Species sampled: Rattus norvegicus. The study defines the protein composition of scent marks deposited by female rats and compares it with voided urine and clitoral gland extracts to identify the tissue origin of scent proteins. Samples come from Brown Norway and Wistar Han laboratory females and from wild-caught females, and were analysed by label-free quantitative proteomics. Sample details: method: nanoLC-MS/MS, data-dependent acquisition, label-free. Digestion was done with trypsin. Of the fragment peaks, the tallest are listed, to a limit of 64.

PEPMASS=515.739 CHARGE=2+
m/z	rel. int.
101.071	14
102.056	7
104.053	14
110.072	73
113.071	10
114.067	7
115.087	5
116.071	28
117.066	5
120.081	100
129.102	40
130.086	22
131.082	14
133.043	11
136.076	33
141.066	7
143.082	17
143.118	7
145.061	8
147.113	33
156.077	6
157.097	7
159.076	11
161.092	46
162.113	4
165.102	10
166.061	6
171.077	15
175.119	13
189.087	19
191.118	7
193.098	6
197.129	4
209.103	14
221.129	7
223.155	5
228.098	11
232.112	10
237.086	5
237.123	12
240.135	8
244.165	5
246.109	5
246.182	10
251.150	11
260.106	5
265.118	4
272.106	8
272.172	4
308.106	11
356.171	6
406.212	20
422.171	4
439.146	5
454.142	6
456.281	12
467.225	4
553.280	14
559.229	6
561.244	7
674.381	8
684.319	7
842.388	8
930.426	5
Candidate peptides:
* TSGTMFC[Carbamidomethyl]VK 99%
Modified residues: carbamidomethylation on C7; Formula: C43H71N11O14S2; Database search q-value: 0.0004; Observed mass: 1029.463 Da
Labelled peaks: y1 at 147.11, y2 at 246.18, y3 at 406.21, y4 at 553.28, y5 at 684.32, y7 at 842.39, b2 at 189.09, b3 at 246.11, y1-H2O at 129.10, y1-NH3 at 130.09, b2-H2O at 171.08, b3-H2O at 228.10, a2 at 161.09, int. MFC[Carbamidomethyl] at 439.15, immonium M at 104.05, immonium F at 120.08, immonium C(cam) at 133.04